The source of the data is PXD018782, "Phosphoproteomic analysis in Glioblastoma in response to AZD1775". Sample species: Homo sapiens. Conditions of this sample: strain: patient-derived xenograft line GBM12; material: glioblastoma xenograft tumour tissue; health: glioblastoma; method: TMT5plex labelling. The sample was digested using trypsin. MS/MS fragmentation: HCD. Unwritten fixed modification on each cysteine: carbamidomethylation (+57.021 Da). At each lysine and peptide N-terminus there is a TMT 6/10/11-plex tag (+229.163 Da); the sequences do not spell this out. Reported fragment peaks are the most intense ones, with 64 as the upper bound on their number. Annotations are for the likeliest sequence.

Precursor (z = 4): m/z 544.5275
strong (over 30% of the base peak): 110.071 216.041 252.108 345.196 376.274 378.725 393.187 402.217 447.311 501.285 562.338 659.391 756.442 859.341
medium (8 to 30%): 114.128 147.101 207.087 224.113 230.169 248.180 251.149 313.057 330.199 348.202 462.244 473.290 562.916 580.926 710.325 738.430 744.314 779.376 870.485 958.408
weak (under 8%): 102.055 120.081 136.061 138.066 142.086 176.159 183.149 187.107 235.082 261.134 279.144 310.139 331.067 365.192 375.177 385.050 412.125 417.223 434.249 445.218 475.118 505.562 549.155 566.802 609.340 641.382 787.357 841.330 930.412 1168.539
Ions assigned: imm. H = 110.07; imm. Y(ph) = 216.04; HN-CO internal = 224.11; cleaved tag = 230.17; LH internal = 251.15; HN internal = 252.11; PPD internal = 310.14; y4++ = 330.20; b1 = 345.20; PLH internal = 348.20; LHN internal = 365.19; y1 = 376.27; y5++ = 378.73; b2 = 402.22; y2 = 447.31; PLHN internal = 462.24; a3 = 473.29; b3 = 501.29; y3 = 562.34; y9++ = 609.34; y4-H2O = 641.38; y4 = 659.39; b10++ = 710.33; y5-H2O = 738.43; b4 = 744.31; y5 = 756.44; b5-H2O = 841.33; b5 = 859.34; y6 = 870.49; a6 = 930.41; b6 = 958.41; b8 = 1168.54
Peptide: DGVY(ph)DVPLHNPPDAK (99%)
Modifications: phosphorylation on Y4
Chemical formula: C89[13C]8H150N21[15N]2O31P
Monoisotopic mass: 2174.0815 Da
Share of listed intensity explained: 80%
From protein: Enhancer of filamentation 1 (NEDD9, Q14511)
Location: 342-356
Precursor neutral mass: 2174.081 Da
Order not shown by the fragments: P7-L8